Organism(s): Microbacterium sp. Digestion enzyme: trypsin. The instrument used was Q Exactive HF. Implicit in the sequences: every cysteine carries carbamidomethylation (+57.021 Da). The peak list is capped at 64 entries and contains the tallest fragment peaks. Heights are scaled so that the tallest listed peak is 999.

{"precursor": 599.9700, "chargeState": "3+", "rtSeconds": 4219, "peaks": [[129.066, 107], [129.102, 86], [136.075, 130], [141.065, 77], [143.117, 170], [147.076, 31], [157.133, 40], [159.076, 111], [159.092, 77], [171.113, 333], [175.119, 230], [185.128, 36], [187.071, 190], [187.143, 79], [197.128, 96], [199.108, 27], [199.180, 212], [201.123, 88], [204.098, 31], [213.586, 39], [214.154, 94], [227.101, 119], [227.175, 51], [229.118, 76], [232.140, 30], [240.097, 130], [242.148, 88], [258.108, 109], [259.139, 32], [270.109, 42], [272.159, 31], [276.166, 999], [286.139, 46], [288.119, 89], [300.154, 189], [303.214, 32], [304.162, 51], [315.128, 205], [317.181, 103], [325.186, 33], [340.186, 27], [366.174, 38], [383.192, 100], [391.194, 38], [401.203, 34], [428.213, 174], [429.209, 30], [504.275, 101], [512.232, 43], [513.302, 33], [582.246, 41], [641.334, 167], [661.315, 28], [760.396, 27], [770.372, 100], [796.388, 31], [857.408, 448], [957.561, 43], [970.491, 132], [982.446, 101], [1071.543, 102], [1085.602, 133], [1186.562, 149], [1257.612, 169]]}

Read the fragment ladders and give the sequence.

In neutral form, the 3+ precursor at m/z 599.9700 has a mass of 1796.888 Da.

y ions read from the C-terminal end; the starting point is water plus a proton (19.018):
y1 175.119: +156.101 = R
y2 276.166: +101.047 = T
y3 391.194: +115.028 = D
y4 504.275: +113.081 = L/I
y5 641.334: +137.059 = H
y6 770.372: +129.038 = E
y7 857.408: +87.036 = S
y8 970.491: +113.083 = L/I
y9 1071.543: +101.052 = T
y10 1186.562: +115.019 = D
y11 1257.612: +71.050 = A
Spacing between the final y ion and MH+: 540.28 = an unresolved gap

Reading the b ions from the N-terminus, with a proton (1.007) as the start:
b2 171.113: +170.106 = maybe A + V, or G + L/I; order not shown
b3 300.154: +129.041 = E
b4 428.213: +128.059 = Q

Across the two ladders, b 428.213 to the complement of y 1257.612: 113.08 = L/I

From these steps alone: {170.106}EQLADTLSEHLDTR. Any L could be I.

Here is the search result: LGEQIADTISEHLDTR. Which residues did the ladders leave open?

The gap of 170.106 is LG, calculated 170.106.
Its calculated mass is 1796.890 Da, and the precursor gives 1796.888.

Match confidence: 0.99
Matched peaks:
143.12  a2
157.13  int IA-CO
159.08  int GE-CO
171.11  b2
175.12  y1
185.13  int IA
187.07  int GE
201.12  int IS
214.15  int QI-CO
229.12  int LD
240.10  int EQ-H2O
242.15  int QI
258.11  int EQ
259.14  y2-NH3
270.11  int ADT-H2O
272.16  a3
276.17  y2
288.12  int ADT
300.15  b3
315.13  int GEQ
366.17  int HLD
391.19  y3
401.20  int IADT
428.21  b4
429.21  y7++
504.28  y4
641.33  y5
770.37  y6
857.41  y7
970.49  y8
1071.54  y9
1186.56  y10
1257.61  y11